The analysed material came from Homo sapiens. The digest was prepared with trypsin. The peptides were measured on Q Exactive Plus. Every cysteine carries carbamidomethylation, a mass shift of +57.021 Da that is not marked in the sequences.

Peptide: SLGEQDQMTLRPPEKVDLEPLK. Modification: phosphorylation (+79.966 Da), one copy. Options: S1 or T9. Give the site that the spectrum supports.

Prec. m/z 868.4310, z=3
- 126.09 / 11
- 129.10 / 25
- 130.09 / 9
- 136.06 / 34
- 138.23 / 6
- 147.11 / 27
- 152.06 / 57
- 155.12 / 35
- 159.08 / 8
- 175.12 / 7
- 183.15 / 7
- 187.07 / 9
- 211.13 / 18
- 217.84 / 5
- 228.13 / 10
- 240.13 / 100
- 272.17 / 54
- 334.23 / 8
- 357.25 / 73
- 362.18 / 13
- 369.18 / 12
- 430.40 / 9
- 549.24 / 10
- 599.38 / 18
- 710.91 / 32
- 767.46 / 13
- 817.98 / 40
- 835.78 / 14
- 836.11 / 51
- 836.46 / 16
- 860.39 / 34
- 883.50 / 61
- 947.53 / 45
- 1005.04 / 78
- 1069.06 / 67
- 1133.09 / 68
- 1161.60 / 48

Position of the modification: S1. Written out: S[+79.9663]LGEQDQMTLRPPEKVDLEPLK. There is a fit between y15²⁺ at 883.50, y17²⁺ at 1005.04 and y18²⁺ at 1069.06 and S1, and none between y15²⁺ at 883.50, y17²⁺ at 1005.04 and y18²⁺ at 1069.06 and T9.

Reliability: 99%
Labelled peaks:
| m/z | ion |
|---|---|
| 240.13 | b3-H3PO4 |
| 1005.04 | y17²⁺ |
| 357.25 | y3 |
| 1069.06 | y18²⁺ |
| 883.50 | y15²⁺ |
| 947.53 | y16²⁺ |
| 817.98 | y14²⁺ |
| 710.91 | y12²⁺ |
| 147.11 | y1 |
| 129.10 | y1-H2O |
| 599.38 | y5 |
| 835.78 | precursor-H3PO4³⁺ |
| 767.46 | y13²⁺ |
| 369.18 | b4-H3PO4 |
| 187.07 | int. GE |
| 130.09 | y1-NH3 |
| 159.08 | int. GE-CO |